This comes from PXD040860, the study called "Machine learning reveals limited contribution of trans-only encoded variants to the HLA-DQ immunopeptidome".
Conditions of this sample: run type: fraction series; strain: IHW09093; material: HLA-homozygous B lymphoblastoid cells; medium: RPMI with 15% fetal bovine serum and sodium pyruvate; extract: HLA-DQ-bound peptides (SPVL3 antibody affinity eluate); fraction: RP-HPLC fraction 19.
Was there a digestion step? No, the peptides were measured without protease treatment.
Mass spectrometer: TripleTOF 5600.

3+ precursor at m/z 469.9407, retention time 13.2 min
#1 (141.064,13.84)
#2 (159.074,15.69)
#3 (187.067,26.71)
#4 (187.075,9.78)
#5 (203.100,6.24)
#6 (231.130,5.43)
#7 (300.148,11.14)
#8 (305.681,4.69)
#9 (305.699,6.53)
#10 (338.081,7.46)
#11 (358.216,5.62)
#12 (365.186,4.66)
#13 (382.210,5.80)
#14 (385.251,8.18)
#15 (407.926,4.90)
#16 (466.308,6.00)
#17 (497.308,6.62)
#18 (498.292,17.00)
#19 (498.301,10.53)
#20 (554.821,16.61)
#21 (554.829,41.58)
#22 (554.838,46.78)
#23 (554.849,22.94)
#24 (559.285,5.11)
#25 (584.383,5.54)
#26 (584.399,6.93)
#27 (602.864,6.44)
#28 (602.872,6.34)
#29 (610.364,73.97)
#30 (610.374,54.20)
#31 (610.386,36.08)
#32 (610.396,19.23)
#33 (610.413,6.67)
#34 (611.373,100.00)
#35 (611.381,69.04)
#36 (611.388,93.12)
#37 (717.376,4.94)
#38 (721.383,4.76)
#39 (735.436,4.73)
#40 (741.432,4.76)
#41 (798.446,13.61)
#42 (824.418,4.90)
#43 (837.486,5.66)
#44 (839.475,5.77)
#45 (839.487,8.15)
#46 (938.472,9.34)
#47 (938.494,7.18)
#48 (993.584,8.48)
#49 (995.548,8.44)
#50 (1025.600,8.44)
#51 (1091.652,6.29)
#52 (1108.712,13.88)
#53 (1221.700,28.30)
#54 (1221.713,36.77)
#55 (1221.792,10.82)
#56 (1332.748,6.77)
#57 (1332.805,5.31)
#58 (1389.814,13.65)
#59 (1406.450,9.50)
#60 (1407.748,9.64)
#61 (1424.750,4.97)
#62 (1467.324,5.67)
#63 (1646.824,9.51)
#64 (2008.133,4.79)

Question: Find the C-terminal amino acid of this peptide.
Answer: P, that is, proline.

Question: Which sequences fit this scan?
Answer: GELIRTQPQRLP, probability 99%

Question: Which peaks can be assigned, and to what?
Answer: a2 at 159.074, b2 at 187.075, b3 at 300.148, y5^2+ at 305.681, y3 at 385.251, y8^2+ at 498.292, y9^2+ at 554.829, y10-NH3^2+ at 602.864, y5 at 610.364, y10^2+ at 611.373, y6-NH3 at 721.383, b7 at 798.446, y7 at 839.475, y8 at 995.548, y9-NH3 at 1091.652, y10 at 1221.713, y11-H2O at 1332.748

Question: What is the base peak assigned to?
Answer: Ion: y10^2+. m/z: 611.373. Corresponds to the last 10 residues (LIRTQPQRLP), charge 2+.

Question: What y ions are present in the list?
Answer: y3, y5, y7, y8, y9 and y10.